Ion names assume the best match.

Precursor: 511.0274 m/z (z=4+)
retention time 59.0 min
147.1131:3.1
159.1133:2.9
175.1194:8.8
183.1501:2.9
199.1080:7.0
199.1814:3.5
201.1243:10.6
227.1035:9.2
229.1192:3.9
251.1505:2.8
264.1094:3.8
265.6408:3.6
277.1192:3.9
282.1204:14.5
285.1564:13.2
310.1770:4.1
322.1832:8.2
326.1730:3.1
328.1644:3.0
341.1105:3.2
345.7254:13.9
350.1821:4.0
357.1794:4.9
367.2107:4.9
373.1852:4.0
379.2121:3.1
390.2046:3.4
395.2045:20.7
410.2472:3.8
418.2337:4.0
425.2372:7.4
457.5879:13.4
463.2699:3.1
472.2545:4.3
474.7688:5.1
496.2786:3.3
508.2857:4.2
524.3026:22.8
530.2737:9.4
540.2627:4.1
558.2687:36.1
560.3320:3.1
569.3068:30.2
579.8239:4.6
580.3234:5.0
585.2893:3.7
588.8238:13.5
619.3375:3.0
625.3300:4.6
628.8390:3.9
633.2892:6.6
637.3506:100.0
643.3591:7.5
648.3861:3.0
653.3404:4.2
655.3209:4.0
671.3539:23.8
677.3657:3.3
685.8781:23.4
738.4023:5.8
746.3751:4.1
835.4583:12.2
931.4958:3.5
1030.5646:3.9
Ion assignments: 175.1194 -> y1 +R, 345.7254 -> y5²⁺, 410.2472 -> y6²⁺ +E, 474.7688 -> y7²⁺ +E, 524.3026 -> y8²⁺ +V, 588.8238 -> y9²⁺ +E, 637.3506 -> y10²⁺ +P, 425.2372 -> y10³⁺, 685.8781 -> y11²⁺ +P, 457.5879 -> y11³⁺, 282.1204 -> b3 +SGH, 395.2045 -> b4 +L, 558.2687 -> b5 +Y, 671.3539 -> b6 +I, 560.3320 -> y4-NH3, 931.4958 -> y7-NH3, 1030.5646 -> y8-NH3, 579.8239 -> y9-H2O²⁺, 628.8390 -> y10-NH3²⁺, 677.3657 -> y11-NH3²⁺, 264.1094 -> b3-H2O, 540.2627 -> b5-H2O, 653.3404 -> b6-H2O, 367.2107 -> a4, 530.2737 -> a5, 643.3591 -> a6, 199.1080 -> internal-PE-CO, 201.1243 -> internal-EV-CO, 227.1035 -> internal-PE, 229.1192 -> internal-EV, 251.1505 -> internal-HL, 326.1730 -> internal-PEV, 580.3234 -> y9-H2O²⁺ 13C
Interpretation: SGHLYIPPEVEEIRVFR
Probability: 0.99
PTMs: none | Theoretical neutral mass: 2040.0793 Da | Bond coverage: 11 of 16 | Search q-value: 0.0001

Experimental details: Experimental condition: organism: Arabidopsis thaliana; strain: Columbia; material: submerged culture medium; genotype: wild type; medium: B5 liquid medium with 1% sucrose; extract: Lys-C/trypsin digest. The digesting enzyme was trypsin. The instrument was Q Exactive, and the fragmentation method was HCD.